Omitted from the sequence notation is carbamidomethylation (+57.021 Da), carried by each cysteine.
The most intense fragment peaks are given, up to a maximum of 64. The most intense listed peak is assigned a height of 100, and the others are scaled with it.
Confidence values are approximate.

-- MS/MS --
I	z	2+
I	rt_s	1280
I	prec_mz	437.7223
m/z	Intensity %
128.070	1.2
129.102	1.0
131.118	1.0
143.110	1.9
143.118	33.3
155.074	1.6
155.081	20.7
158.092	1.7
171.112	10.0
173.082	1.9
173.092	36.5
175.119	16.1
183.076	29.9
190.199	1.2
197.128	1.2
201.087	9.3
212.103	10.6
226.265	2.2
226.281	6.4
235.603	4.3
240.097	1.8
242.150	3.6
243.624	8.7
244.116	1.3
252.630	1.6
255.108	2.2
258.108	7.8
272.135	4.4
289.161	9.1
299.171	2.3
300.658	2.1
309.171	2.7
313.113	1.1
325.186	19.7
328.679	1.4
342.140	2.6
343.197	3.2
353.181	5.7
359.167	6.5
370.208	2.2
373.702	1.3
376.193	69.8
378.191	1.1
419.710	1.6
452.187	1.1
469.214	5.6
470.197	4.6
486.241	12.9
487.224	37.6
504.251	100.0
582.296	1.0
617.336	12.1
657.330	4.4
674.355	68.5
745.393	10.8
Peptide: EAGLQSNR
Reliability: 99%
Molecular formula: C34H59N13O14
Calculated mass: 873.4304 Da
Precursor error: -0.5 ppm
Matched intensity: 84%
Bond coverage: 7 of 7
Source protein: Iron-sulfur cluster biosynthesis family (CHLRE_07g338350v5, A0A2K3DKE5)
Location: 109-116
Measured neutral mass: 873.430 Da
Order not fixed by the main ion series: none
What each peak is:
175.119: y1
289.161: y2
376.193: y3
504.251: y4
252.630: y4²⁺
617.336: y5
309.171: y5²⁺
674.355: y6
745.393: y7
201.087: b2
258.108: b3
158.092: y1-NH3
272.135: y2-NH3
359.167: y3-NH3
486.241: y4-H2O
487.224: y4-NH3
243.624: y4-H2O²⁺
244.116: y4-NH3²⁺
300.658: y5-NH3²⁺
657.330: y6-NH3
328.679: y6-H2O²⁺
183.076: b2-H2O
240.097: b3-H2O
353.181: b4-H2O
173.092: a2
143.118: int GL-CO
171.112: int GL
242.150: int LQ
299.171: int GLQ
370.208: int AGLQ

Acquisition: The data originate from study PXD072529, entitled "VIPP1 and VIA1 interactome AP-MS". Species in the dataset: Synechocystis sp. PCC 6803 and Chlamydomonas reinhardtii. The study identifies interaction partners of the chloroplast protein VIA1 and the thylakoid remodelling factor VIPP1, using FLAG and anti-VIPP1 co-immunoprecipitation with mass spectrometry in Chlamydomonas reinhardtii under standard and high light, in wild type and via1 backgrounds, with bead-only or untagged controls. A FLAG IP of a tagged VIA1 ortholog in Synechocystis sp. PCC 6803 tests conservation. Digestion protease: trypsin. Precursors were fragmented using HCD.